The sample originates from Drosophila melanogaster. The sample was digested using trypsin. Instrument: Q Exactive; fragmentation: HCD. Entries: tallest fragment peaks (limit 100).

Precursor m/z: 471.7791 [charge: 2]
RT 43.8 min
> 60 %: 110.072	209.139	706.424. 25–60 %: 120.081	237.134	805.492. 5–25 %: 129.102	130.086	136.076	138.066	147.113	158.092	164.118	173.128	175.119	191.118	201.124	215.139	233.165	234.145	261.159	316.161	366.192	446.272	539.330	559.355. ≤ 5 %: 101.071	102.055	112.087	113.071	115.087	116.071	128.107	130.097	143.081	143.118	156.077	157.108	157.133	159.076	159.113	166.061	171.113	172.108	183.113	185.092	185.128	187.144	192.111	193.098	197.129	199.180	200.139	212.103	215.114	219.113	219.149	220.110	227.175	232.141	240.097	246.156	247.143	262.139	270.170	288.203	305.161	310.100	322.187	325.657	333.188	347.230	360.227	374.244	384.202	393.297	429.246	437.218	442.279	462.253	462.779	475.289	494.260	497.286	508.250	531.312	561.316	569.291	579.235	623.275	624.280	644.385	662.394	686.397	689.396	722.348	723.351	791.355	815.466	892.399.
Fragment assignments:
imm(H): 110.072
a(2): 209.139
y(6): 706.424
b(2): 237.134
imm(F): 120.081
y(7): 805.492
y(1): 175.119
y(5): 559.355
b(3)-H2O: 366.192
y(3)-NH3: 316.161
internal-FI: 261.159
y(4): 446.272
y(1)-NH3: 158.092
internal-FI-CO: 233.165
internal-IT: 215.139
internal-VF: 247.143
y(4)-NH3: 429.246
y(3): 333.188
imm(R-NH3): 112.087
y(2): 232.141
y(2)-NH3: 215.114
internal-VFI: 360.227
internal-VF-CO: 219.149
b(3): 384.202
internal-IT-CO: 187.144
precursor-H2O^2: 462.779
internal-II-CO: 199.180
y(6)-NH3: 689.396
internal-FII: 374.244
internal-II: 227.175
b(4): 497.286
internal-TG: 159.076
y(1)-H2O: 157.108
internal-FIIT: 475.289
internal-IT-H2O: 197.129
Proposed peptide: HVFIITGR
Confidence: very strong, 99%
Elemental formula: C44H71N13O10 | Precursor error: -1.1 ppm | Explained intensity: 69% | Backbone bonds with an ion: 7 of 7 | Measured neutral mass: 941.544 Da